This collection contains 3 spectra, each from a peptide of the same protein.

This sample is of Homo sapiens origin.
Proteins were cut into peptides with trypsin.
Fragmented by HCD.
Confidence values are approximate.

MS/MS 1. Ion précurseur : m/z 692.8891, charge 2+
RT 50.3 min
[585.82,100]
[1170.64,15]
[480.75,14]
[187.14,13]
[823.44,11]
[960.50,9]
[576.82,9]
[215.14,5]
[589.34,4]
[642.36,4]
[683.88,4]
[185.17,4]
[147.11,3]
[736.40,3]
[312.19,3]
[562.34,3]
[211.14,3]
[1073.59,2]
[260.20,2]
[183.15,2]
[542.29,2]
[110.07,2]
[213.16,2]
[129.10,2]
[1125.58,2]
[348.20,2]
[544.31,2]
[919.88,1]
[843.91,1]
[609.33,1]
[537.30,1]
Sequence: TLPLHSFPTMLK, probability 0.99
Marked peaks:
* 110.07 = immonium H
* 129.10 = y1-H2O
* 147.11 = y1
* 183.15 = LP-CO internal
* 187.14 = a2
* 211.14 = LP internal
* 215.14 = b2
* 260.20 = y2
* 312.19 = b3
* 348.20 = PLH internal
* 480.75 = y8++
* 537.30 = y9++
* 562.34 = b5
* 576.82 = y10-H2O++
* 585.82 = y10++
* 589.34 = y5
* 642.36 = y11++
* 683.88 = precursor-H2O++
* 736.40 = y6
* 823.44 = y7
* 960.50 = y8
* 1073.59 = y9
* 1125.58 = b10
* 1170.64 = y10

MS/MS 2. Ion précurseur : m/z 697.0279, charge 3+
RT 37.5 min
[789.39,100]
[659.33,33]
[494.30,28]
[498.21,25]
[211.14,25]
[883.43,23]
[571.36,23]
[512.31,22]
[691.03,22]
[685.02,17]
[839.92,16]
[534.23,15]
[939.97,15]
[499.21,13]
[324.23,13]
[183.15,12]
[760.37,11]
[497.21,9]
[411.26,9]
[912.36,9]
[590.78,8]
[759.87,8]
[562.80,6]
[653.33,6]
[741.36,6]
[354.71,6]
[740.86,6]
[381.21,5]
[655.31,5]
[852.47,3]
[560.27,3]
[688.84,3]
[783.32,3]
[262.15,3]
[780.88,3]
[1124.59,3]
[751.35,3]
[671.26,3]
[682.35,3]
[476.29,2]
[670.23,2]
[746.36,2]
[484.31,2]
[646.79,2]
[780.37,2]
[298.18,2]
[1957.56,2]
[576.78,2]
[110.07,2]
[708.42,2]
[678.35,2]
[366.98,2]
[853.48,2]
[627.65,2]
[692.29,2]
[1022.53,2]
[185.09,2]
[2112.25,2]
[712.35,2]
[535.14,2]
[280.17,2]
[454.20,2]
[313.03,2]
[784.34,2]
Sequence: LPLSTPSPGN[+0.9840]GSQGSHPLVSR, probability 0.98
Marked peaks:
* 110.07 = immonium H
* 183.15 = a2
* 185.09 = PS internal
* 211.14 = b2
* 262.15 = y2
* 280.17 = PLS-H2O internal
* 298.18 = PLS internal
* 324.23 = b3
* 354.71 = y6++
* 411.26 = b4
* 454.20 = PSPGN[+0.9840] internal
* 484.31 = a5
* 494.30 = b5-H2O
* 512.31 = b5
* 562.80 = y11++
* 571.36 = y5
* 659.33 = y20+++
* 688.84 = y14-NH3++
* 691.03 = precursor-H2O+++
* 708.42 = y6
* 740.86 = y15++
* 741.36 = y15++ isotope
* 751.35 = b16-NH3++
* 759.87 = b16++
* 760.37 = b16++ isotope
* 780.37 = y16-H2O++
* 780.88 = y16-NH3++
* 789.39 = y16++
* 839.92 = y17++
* 852.47 = y8
* 883.43 = y18++
* 939.97 = y19++
* 1022.53 = b11
* 1124.59 = y11

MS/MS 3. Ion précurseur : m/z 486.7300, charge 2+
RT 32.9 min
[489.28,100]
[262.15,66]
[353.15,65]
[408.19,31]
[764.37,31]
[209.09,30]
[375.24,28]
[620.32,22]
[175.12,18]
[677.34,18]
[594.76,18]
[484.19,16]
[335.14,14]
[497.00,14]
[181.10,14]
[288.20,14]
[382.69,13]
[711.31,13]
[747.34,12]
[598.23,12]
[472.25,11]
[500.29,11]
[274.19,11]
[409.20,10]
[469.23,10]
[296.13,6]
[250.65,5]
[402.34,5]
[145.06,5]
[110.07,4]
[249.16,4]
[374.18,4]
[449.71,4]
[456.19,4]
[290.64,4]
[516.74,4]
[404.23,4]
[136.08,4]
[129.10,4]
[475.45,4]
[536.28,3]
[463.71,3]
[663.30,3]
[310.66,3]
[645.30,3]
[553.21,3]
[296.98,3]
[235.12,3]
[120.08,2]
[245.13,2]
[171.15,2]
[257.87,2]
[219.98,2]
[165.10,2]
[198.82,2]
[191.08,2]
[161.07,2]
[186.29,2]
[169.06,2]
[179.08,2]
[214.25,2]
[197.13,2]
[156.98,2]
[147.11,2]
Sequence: [-17.0265]-QPSGMNISR, probability 0.90
Marked peaks:
* 145.06 = SG internal
* 175.12 = y1
* 181.10 = a2
* 191.08 = b2-H2O
* 209.09 = b2
* 245.13 = y2-NH3
* 262.15 = y2
* 296.13 = b3
* 310.66 = y5++
* 335.14 = b4-H2O
* 353.15 = b4
* 374.18 = y7-NH3++
* 375.24 = y3
* 382.69 = y7++
* 456.19 = a5
* 472.25 = y4-NH3
* 484.19 = b5
* 489.28 = y4
* 598.23 = b6
* 620.32 = y5
* 677.34 = y6
* 711.31 = b7
* 747.34 = y7-NH3
* 764.37 = y7

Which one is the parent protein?
Ubinuclein-2 (UBN2, Q6ZU65).

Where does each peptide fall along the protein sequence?
TLPLHSFPTMLK (695-706), LPLSTPSPGNGSQGSHPLVSR (982-1002), QPSGMNISR (1113-1121).

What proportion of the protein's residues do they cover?
42 of 1347 residues, which is 3%.